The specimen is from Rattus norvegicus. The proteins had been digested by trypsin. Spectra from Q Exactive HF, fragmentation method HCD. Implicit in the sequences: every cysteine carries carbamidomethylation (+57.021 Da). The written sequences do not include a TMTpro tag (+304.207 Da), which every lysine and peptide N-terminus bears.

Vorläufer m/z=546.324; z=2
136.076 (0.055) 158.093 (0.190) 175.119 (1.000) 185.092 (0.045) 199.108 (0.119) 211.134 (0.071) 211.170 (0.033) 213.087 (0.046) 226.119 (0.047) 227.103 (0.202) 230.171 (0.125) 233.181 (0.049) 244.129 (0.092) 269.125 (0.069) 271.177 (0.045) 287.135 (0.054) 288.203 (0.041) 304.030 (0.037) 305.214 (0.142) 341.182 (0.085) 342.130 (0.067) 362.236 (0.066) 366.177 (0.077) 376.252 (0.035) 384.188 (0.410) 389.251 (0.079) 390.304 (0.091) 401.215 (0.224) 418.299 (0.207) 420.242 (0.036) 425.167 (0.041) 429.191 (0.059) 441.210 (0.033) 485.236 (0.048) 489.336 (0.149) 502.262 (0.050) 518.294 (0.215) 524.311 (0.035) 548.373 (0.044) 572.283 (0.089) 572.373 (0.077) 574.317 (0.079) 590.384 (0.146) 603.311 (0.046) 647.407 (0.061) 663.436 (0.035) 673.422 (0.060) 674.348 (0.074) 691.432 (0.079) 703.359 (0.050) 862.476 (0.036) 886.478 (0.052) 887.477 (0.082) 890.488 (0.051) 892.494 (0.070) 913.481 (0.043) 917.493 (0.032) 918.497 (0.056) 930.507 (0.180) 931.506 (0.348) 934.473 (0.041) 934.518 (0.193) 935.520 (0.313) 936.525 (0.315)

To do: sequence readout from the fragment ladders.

The precursor at m/z 546.324, charge 2+, has a neutral mass of 1090.633 Da.

Reading from the C-terminal end, the y series starts at water plus a proton (19.018):
y1 175.119: +156.101 = R
y3 401.215: +226.096 = a gap (could be E + P, in either order)
y4 502.262: +101.047 = T
y5 603.311: +101.049 = T
y6 674.348: +71.037 = A
Last y ion to whole peptide (MH+): 417.29 = L/I with the terminal +304.21

b series read N-terminus first; origin at a proton (1.007):
b1 418.299: +417.292 = L/I with the terminal +304.21
b2 489.336: +71.037 = A
b3 590.384: +101.048 = T
b4 691.432: +101.048 = T
MH+ less water exceeds the last b ion by 382.20, corresponding to unidentified residues

From these steps alone: LATT<226.096>R. Read L as L or I.

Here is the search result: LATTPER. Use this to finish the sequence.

226.096 Da is PE, whose residues add up to 226.095.
The peptide's calculated mass is 1090.631 Da.

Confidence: almost certain, 98%
Peak identities:
175.119 → y1
401.215 → y3
502.262 → y4
603.311 → y5
674.348 → y6
418.299 → b1
489.336 → b2
590.384 → b3
691.432 → b4
158.093 → y1-NH3
287.135 → y2-NH3
384.188 → y3-NH3
485.236 → y4-NH3
572.373 → b3-H2O
673.422 → b4-H2O
390.304 → a1
663.436 → a4
199.108 → int TP
227.103 → int PE
305.214 → cleaved tag